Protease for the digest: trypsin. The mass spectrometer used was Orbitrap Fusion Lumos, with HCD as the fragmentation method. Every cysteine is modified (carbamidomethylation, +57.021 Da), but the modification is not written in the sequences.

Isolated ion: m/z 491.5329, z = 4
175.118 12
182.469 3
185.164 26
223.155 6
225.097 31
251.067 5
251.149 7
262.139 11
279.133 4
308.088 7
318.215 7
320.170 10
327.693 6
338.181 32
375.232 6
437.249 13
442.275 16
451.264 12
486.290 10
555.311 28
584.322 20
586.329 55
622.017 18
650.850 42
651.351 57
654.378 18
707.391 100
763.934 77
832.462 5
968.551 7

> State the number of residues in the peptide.
It has 18 residues.

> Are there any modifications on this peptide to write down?
No, none.

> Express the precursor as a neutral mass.
Take the m/z, subtract 1.00728, multiply what remains by 4, and you get 1962.102 Da.

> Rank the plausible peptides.
VLSHIIESSTRVQAPAVR (prob. 99%)

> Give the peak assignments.
mz,ion
707.391,y13^2+
763.934,y14^2+
651.351,y12^2+ isotope
586.329,y11^2+
650.850,y12^2+
338.181,int(LSH)
225.097,int(SH)
555.311,y15^3+
185.164,a2
584.322,y16^3+
622.017,y17^3+
442.275,y4
437.249,b4
175.118,y1
451.264,int(LSHI)
320.170,int(LSH-18)
251.149,int(HI)
223.155,int(HI-28)
832.462,y15^2+